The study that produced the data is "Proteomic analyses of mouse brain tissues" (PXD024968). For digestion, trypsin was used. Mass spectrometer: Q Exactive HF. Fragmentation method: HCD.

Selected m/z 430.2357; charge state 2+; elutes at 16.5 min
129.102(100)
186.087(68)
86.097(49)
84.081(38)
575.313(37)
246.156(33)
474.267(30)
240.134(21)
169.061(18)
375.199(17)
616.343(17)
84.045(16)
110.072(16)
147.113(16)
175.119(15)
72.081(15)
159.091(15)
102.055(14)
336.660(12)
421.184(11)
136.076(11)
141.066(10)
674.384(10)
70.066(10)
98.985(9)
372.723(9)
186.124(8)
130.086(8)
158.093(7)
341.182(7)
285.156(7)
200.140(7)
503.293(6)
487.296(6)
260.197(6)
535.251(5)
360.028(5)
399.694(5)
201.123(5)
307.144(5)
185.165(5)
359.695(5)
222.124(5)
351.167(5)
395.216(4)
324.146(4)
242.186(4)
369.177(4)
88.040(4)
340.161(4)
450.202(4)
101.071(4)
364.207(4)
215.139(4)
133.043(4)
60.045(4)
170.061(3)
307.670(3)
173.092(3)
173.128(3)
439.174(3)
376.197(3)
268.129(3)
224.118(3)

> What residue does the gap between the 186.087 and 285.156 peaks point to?
A difference of 99.069 is observed; it matches valine (V), residue mass 99.068.

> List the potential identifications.
ANVTVEAR (99%)

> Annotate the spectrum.
186.087 b_2
575.313 y_5
246.156 y_2
474.267 y_4
169.061 b_2-NH3
375.199 y_3
84.045 immonium E-H2O
175.119 y_1
72.081 immonium V
102.055 immonium E
674.384 y_6
158.093 a_2
285.156 b_3
369.177 b_4-NH3
268.129 b_3-NH3

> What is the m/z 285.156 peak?
The ion b_3 accounts for m/z 285.156: the first 3 residues (ANV), charge 1+.